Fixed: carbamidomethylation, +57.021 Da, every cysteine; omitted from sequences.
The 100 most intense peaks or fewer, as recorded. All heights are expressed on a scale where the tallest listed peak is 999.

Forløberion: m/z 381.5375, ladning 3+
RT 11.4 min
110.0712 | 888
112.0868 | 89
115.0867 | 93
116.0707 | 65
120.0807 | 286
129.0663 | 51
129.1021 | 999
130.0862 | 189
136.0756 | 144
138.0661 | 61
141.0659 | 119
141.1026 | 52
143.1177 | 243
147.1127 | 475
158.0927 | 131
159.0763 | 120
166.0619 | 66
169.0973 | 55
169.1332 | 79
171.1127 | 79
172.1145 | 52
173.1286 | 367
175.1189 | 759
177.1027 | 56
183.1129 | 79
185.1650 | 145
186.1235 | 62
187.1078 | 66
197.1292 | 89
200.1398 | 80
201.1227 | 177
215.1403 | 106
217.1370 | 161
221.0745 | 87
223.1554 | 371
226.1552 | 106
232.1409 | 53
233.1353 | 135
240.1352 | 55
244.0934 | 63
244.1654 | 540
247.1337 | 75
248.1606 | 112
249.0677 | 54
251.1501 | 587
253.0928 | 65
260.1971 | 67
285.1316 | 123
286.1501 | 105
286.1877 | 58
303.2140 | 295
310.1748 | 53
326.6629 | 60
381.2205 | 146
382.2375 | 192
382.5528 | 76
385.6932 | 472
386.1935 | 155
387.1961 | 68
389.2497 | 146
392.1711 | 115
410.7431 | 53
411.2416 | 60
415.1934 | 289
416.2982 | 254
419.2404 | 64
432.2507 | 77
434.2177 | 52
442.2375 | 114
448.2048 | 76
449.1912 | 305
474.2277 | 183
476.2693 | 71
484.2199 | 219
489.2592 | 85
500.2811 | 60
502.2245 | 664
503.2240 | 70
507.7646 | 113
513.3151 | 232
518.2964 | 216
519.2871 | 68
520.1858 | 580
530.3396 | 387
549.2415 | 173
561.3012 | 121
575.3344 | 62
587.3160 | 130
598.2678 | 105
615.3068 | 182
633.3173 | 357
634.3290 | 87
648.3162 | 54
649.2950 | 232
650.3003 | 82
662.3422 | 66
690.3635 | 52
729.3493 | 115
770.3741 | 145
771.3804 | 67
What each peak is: 110.0712 (immonium H), 112.0868 (immonium R-NH3), 158.0927 (y1-NH3+), 175.1189 (y1+), 186.1235 (y3-H2O++), 247.1337 (b4-NH3++), 385.6932 (y6++), 386.1935 (y6++ iso1), 389.2497 (y3+), 442.2375 (y7++), 500.2811 (y4-H2O+), 507.7646 (y8++), 518.2964 (y4+), 615.3068 (y5-H2O+), 633.3173 (y5+), 770.3741 (y6+), 771.3804 (y6+ iso1)
Best hit: KMLHDETIR - confident
PTMs: none
Theoretical neutral mass: 1141.5914 Da
Cleavages seen: 7 of 8
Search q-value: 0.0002
Observed mass: 1141.591 Da

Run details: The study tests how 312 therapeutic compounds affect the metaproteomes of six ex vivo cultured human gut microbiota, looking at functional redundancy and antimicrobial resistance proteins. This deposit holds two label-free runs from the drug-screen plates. Sample conditions: organism: human gut metagenome; material: feces (ex vivo cultured gut microbiota). Proteins were proteolysed with trypsin. Peptides were fragmented with HCD and the spectra were recorded on Orbitrap Exploris 480.